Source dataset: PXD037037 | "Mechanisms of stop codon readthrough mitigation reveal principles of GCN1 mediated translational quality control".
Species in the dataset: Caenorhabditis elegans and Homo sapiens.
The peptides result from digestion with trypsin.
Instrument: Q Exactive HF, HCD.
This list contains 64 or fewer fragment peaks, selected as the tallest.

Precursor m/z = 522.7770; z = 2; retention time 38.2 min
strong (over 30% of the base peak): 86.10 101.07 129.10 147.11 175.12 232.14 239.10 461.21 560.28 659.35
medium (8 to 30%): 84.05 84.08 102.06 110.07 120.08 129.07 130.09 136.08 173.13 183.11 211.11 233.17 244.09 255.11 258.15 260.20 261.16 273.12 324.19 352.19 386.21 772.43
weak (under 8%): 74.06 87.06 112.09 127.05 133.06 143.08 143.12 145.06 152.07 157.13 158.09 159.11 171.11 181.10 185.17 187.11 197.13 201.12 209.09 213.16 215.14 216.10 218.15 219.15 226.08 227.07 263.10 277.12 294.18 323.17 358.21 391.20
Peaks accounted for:
* 175.12 = y_1
* 232.14 = y_2
* 461.21 = y_5
* 560.28 = y_6
* 659.35 = y_7
* 772.43 = y_8
* 145.06 = b_2
* 273.12 = b_3
* 386.21 = b_4
* 158.09 = y_1-17
* 127.05 = b_2-18
* 255.11 = b_3-18
* 358.21 = a_4
* 84.05 = immonium Q-17
* 86.10 = immonium L/I
* 101.07 = immonium Q
* 112.09 = immonium R-17
Interpretation: GSQLVVGGDGR
Certainty: very high
Other contenders: nothing close
Chemical formula: C42H73N15O16
Precursor error: +3.3 ppm
Share of listed intensity explained: 43%
Protein match: phosphoglucomutase (alpha-D-glucose-1,6-bisphosphate-dependent) (pgm-1, Q21742)
Residues: 54-64
Protein's organism: Caenorhabditis elegans
Stretches of unproven order: G1-S2, G7-D9